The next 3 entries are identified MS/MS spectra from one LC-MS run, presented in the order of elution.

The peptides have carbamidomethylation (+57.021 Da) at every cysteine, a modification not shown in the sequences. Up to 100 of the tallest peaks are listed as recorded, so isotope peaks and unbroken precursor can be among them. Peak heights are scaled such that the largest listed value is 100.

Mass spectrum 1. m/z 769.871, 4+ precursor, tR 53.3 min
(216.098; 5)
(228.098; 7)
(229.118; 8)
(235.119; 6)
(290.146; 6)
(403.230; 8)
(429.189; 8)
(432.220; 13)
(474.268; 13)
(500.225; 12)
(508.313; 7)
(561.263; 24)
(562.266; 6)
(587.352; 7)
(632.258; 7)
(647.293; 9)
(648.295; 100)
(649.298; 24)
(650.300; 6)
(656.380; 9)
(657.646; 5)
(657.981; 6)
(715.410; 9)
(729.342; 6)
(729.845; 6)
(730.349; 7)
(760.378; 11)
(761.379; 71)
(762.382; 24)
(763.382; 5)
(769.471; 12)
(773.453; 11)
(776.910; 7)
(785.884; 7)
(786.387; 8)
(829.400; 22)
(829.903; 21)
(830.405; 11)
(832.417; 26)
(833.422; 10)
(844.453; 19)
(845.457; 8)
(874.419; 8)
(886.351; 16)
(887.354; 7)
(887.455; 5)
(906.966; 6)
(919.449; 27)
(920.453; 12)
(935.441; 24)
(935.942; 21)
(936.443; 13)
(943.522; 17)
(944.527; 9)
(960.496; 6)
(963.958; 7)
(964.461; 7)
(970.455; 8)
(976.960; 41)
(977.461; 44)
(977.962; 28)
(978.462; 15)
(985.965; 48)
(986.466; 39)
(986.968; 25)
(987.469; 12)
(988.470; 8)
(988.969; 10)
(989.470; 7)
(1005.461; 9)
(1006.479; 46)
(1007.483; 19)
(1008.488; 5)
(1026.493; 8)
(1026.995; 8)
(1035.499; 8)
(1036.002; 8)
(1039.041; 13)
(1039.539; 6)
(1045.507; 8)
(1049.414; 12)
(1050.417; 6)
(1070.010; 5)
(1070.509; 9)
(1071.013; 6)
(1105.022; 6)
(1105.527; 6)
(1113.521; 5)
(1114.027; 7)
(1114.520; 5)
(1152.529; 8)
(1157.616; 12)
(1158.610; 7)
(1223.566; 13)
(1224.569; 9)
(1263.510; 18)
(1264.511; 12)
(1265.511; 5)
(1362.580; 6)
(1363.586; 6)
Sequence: GYAHAFINMFAPHLSPDTVSSALSEQER with an M+1 precursor
Est. probability: 0.99
Interpreted peaks: 432.220: y3, 561.263: y4, 648.295: y5, 761.379: y6, 832.417: y7, 919.449: y8, 1006.479: y9, 429.189: b4, 500.225: b5, 647.293: b6, 760.378: b7, 874.419: b8, 1005.461: b9, 1152.529: b10, 1223.566: b11, 729.342: b13(2+), 785.884: b14(2+), 829.400: b15(2+), 935.441: b17(2+), 985.965: b18(2+), 657.646: b18(3+), 1035.499: b19(2+), 976.960: b18-H2O(2+), 1026.493: b19-H2O(2+), 1070.010: b20-H2O(2+), 1070.509: b20-NH3(2+), 1113.521: b21-H2O(2+), 977.461: a9, 235.119: int(PH), 562.266: y4 iso1, 649.298: y5 iso1, 650.300: y5 iso2, 657.981: b18(3+) iso1, 729.845: b13(2+) iso1, 730.349: b13(2+) iso2, 762.382: y6 iso1, 763.382: y6 iso2, 786.387: b14(2+) iso1, 829.903: b15(2+) iso1, 830.405: b15(2+) iso2, 833.422: y7 iso1, 920.453: y8 iso1, 935.942: b17(2+) iso1, 936.443: b17(2+) iso2, 978.462: a9 iso1, 986.466: b18(2+) iso1, 986.968: b18(2+) iso2, 987.469: b18(2+) iso3, 1007.483: y9 iso1, 1008.488: y9 iso2, 1026.995: b19-H2O(2+) iso1, 1036.002: b19(2+) iso1, 1071.013: b20-NH3(2+) iso1, 1114.027: b21-H2O(2+) iso1, 1114.520: b21-H2O(2+) iso2, 1224.569: b11 iso1

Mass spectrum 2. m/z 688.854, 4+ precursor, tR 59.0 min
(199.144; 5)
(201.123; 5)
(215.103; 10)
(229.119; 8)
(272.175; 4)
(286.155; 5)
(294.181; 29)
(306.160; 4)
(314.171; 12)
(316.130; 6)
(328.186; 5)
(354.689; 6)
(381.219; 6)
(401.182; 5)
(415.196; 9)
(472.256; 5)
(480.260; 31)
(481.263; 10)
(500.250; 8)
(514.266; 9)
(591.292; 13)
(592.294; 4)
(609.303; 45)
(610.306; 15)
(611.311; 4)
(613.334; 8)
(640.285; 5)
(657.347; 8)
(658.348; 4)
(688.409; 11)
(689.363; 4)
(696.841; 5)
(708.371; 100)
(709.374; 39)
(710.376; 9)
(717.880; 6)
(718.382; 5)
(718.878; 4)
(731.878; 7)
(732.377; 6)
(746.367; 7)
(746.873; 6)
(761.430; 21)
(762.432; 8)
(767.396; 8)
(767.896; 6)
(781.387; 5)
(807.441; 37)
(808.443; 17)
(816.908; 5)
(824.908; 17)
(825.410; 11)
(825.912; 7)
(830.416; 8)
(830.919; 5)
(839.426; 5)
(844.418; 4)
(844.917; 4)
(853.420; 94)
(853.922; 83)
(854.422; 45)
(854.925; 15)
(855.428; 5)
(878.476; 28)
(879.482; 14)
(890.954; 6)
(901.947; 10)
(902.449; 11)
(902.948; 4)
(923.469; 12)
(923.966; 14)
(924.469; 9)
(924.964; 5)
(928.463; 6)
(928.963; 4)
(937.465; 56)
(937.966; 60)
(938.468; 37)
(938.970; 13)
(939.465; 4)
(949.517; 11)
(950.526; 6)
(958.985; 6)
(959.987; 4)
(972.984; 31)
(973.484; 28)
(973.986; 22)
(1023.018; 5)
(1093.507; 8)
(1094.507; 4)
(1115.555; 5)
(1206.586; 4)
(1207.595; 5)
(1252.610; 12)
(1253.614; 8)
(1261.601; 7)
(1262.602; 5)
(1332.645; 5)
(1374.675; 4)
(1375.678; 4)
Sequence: VDVWLTTYHHPLADGPAAVVEWFK with an M+1 precursor
Est. probability: 0.99
Interpreted peaks: 294.181: y2, 480.260: y3, 609.303: y4, 708.371: y5, 354.689: y5(2+), 807.441: y6, 878.476: y7, 949.517: y8, 215.103: b2, 314.171: b3, 500.250: b4, 613.334: b5, 1115.555: b9, 1252.610: b10, 731.878: b12(2+), 767.396: b13(2+), 824.908: b14(2+), 853.420: b15(2+), 901.947: b16(2+), 937.465: b17(2+), 972.984: b18(2+), 591.292: y4-H2O, 844.418: b15-H2O(2+), 928.463: b17-H2O(2+), 472.256: a4, 199.144: int(VV), 201.123: int(VE-CO), 229.119: int(VE), 286.155: int(VW), 316.130: int(EW), 328.186: int(VVE), 401.182: int(DVW), 415.196: int(VEW), 514.266: int(DVWL), 481.263: y3 iso1, 592.294: y4-H2O iso1, 610.306: y4 iso1, 611.311: y4 iso2, 709.374: y5 iso1, 710.376: y5 iso2, 732.377: b12(2+) iso1, 767.896: b13(2+) iso1, 808.443: y6 iso1, 825.410: b14(2+) iso1, 825.912: b14(2+) iso2, 844.917: b15-H2O(2+) iso1, 853.922: b15(2+) iso1, 854.422: b15(2+) iso2, 854.925: b15(2+) iso3, 879.482: y7 iso1, 902.449: b16(2+) iso1, 902.948: b16(2+) iso2, 928.963: b17-H2O(2+) iso1, 937.966: b17(2+) iso1, 938.468: b17(2+) iso2, 938.970: b17(2+) iso3, 950.526: y8 iso1, 973.484: b18(2+) iso1, 973.986: b18(2+) iso2, 1253.614: b10 iso1

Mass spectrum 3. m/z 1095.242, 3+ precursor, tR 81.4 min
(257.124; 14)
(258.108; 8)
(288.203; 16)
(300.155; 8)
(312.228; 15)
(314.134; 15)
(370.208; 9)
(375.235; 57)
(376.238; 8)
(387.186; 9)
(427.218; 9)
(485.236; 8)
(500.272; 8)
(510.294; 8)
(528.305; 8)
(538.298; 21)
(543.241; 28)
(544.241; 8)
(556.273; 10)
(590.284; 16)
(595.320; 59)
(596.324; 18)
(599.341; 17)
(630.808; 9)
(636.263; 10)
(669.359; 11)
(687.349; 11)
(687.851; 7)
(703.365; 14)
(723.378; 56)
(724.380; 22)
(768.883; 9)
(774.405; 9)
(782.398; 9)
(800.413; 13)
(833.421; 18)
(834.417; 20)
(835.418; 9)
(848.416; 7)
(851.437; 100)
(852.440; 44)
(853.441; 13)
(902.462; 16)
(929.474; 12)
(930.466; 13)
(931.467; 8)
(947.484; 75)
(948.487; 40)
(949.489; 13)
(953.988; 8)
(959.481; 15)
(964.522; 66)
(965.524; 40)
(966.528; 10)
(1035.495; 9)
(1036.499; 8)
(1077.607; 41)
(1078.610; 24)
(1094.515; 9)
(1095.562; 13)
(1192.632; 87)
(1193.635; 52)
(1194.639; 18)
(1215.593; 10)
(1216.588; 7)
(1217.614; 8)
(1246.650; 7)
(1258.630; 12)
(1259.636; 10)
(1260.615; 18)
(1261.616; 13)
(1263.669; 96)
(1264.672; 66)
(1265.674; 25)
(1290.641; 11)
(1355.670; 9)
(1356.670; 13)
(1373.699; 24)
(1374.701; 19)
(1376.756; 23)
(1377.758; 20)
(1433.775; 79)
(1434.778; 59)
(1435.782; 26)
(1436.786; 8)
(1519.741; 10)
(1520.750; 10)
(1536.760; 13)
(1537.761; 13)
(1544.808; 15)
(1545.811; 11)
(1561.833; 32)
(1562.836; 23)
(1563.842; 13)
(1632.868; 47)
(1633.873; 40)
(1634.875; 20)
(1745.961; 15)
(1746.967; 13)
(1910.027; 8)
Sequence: VIVSEASNFPTDLYIAQGLADLLQQGYSLR with an M+2 precursor
Est. probability: 0.99
Interpreted peaks: 288.203: y2, 375.235: y3, 538.298: y4, 595.320: y5, 723.378: y6, 851.437: y7, 964.522: y8, 1077.607: y9, 1192.632: y10, 1263.669: y11, 1376.756: y12, 1433.775: y13, 1561.833: y14, 1632.868: y15, 1745.961: y16, 312.228: b3, 528.305: b5, 599.341: b6, 800.413: b8, 947.484: b9, 1260.615: b12, 1373.699: b13, 1536.760: b14, 833.421: y7-H2O, 834.417: y7-NH3, 1246.650: y11-NH3, 1544.808: y14-NH3, 510.294: b5-H2O, 782.398: b8-H2O, 929.474: b9-H2O, 1356.670: b13-NH3, 1519.741: b14-NH3, 257.124: int(QQ), 300.155: int(LAD), 314.134: int(PTD), 370.208: int(LQQ), 387.186: int(VSEA), 427.218: int(PTDL), 590.284: int(PTDLY), 703.365: int(PTDLYI), 376.238: y3 iso1, 596.324: y5 iso1, 724.380: y6 iso1, 835.418: y7-NH3 iso1, 852.440: y7 iso1, 853.441: y7 iso2, 948.487: b9 iso1, 949.489: b9 iso2, 965.524: y8 iso1, 966.528: y8 iso2, 1078.610: y9 iso1, 1193.635: y10 iso1, 1194.639: y10 iso2, 1261.616: b12 iso1, 1264.672: y11 iso1, 1265.674: y11 iso2, 1374.701: b13 iso1, 1377.758: y12 iso1, 1434.778: y13 iso1, 1435.782: y13 iso2, 1436.786: y13 iso3, 1520.750: b14-NH3 iso1, 1537.761: b14 iso1, 1545.811: y14-NH3 iso1, 1562.836: y14 iso1, 1563.842: y14 iso2, 1633.873: y15 iso1, 1634.875: y15 iso2, 1746.967: y16 iso1

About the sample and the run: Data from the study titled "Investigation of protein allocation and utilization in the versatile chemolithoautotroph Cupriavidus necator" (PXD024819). Species: Cupriavidus necator H16. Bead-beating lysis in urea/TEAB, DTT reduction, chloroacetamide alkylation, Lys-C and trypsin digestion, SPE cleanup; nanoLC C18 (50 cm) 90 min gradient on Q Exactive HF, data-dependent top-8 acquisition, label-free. Sample conditions: strain: H16 (DSM 428); genome: GCA_000009285.2; material: whole cells; setting: chemostat steady state; medium: minimal medium, ammonium limitation (fructose carbon source); dilution rate: 0.20 per hour. Digest: trypsin. Which instrument and fragmentation? Q Exactive HF and HCD.